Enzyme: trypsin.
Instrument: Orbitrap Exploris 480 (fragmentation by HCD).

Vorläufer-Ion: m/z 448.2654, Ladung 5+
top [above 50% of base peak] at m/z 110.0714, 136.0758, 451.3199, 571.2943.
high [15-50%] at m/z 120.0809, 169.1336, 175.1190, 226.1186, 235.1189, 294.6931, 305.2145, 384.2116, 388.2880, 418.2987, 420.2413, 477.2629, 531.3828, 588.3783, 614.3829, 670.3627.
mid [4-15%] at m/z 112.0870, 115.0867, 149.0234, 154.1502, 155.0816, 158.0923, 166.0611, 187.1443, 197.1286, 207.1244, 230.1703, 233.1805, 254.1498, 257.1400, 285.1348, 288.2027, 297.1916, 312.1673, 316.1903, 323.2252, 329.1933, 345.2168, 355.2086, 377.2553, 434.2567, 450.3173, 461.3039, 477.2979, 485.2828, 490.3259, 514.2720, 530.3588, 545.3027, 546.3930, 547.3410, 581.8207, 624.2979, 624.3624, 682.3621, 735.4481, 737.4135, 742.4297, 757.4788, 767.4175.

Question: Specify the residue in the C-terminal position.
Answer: Residue: lysine (K).

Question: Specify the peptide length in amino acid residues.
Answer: A total of 11 residues.

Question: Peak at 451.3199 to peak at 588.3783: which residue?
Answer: The match is histidine (H): gap 137.0584, residue mass 137.0589.

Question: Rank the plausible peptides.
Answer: [TMTpro]-N[Deamidated]GM[Oxidation]VLK[TMTpro]PHFHK[TMTpro] (very high, 99%)

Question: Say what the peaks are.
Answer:
451.3199 → y1
588.3783 → y2
294.6931 → y2²⁺
735.4481 → y3
485.2828 → y5²⁺
420.2413 → b1
477.2629 → b2
624.2979 → b3
110.0714 → immonium H
120.0809 → immonium F
305.2145 → intact tag

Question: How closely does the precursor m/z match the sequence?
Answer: The calculated m/z comes out at 448.2667, for an error of -2.9 ppm.